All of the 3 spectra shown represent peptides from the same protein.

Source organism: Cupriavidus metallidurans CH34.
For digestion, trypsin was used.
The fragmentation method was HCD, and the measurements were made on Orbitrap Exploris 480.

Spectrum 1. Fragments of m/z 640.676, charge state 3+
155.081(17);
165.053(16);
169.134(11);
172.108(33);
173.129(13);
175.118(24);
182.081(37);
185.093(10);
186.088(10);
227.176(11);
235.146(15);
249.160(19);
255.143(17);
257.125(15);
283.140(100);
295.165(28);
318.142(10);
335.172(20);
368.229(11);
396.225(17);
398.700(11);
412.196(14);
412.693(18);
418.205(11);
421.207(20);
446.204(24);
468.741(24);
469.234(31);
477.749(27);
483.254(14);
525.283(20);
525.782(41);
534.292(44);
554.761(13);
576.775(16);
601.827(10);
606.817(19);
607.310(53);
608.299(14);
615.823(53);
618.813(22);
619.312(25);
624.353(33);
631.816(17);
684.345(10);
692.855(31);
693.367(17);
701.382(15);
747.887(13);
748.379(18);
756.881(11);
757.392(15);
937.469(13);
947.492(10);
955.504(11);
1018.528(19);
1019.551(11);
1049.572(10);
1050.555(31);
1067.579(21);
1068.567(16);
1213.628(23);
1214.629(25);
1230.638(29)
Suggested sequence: QQVHNPHLIYPGQILY
Confidence: 99%
Peaks accounted for:
182.081  y1 +Y
295.165  y2 +L
257.125  b2 +QQ
421.207  b7++
477.749  b8++ +L
1067.579  b9 +I
534.292  b9++
1230.638  b10 +Y
615.823  b10++
692.855  b12++ +PG
756.881  b13++ +Q
412.196  b7-H2O++
412.693  b7-NH3++
937.469  b8-NH3
468.741  b8-H2O++
469.234  b8-NH3++
1049.572  b9-H2O
1050.555  b9-NH3
525.283  b9-H2O++
525.782  b9-NH3++
606.817  b10-H2O++
607.310  b10-NH3++
684.345  b12-NH3++
747.887  b13-H2O++
748.379  b13-NH3++
155.081  int. PG
186.088  int. GQ
227.176  int. LI
283.140  int. PGQ
318.142  int. YPG
396.225  int. PGQI
446.204  int. YPGQ
624.353  int. PHLIY

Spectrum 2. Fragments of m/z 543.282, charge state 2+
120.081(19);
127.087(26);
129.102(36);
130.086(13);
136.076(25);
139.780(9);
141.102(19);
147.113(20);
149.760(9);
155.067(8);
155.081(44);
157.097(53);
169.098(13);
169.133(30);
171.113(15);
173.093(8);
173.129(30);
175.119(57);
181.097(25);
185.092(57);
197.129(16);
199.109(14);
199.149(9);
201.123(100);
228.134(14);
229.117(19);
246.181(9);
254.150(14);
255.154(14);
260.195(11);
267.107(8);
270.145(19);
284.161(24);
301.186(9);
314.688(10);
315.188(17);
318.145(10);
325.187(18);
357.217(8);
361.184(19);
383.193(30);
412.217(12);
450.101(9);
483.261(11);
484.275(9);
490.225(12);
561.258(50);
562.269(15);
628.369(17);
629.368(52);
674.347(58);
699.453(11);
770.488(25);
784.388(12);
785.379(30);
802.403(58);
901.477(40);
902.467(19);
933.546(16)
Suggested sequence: SPVQLAEADR
Confidence: 99%
Peaks accounted for:
175.119  y1 +R
361.184  y3 +AD
490.225  y4 +E
561.258  y5 +A
674.347  y6 +L
802.403  y7 +Q
901.477  y8 +V
185.092  b2 +SP
284.161  b3 +V
412.217  b4 +Q
784.388  y7-H2O
785.379  y7-NH3
157.097  a2
325.187  int. PVQ

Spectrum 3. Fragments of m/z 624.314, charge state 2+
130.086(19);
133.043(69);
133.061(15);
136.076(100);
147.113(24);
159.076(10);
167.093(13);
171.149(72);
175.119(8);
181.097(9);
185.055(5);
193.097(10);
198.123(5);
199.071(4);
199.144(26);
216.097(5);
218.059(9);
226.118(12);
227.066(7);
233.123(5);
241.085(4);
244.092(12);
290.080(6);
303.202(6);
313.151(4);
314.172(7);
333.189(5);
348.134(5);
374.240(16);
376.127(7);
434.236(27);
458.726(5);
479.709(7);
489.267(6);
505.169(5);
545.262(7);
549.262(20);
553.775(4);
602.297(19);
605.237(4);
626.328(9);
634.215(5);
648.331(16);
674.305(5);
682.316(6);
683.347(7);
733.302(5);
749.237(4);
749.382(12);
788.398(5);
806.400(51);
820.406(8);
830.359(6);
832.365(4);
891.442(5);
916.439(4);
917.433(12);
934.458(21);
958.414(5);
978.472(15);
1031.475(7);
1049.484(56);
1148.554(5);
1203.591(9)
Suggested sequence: VVDQGTVDTSAR
Confidence: 99%
Peaks accounted for:
175.119  y1 +R
333.189  y3 +SA
434.236  y4 +T
549.262  y5 +D
648.331  y6 +V
749.382  y7 +T
806.400  y8 +G
934.458  y9 +Q
1049.484  y10 +D
1148.554  y11 +V
199.144  b2 +VV
314.172  b3 +D
917.433  y9-NH3
458.726  y9-H2O++
1031.475  y10-H2O
171.149  a2
159.076  int. GT
216.097  int. DQ-CO
244.092  int. DQ

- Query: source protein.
  LysM domain-containing protein (Rmet_3566, Q1LHD8).

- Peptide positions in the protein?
  SPVQLAEADR (11-20), QQVHNPHLIYPGQILY (70-85), VVDQGTVDTSAR (140-151).

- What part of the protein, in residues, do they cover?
  11% of the protein: 38 of 358 residues.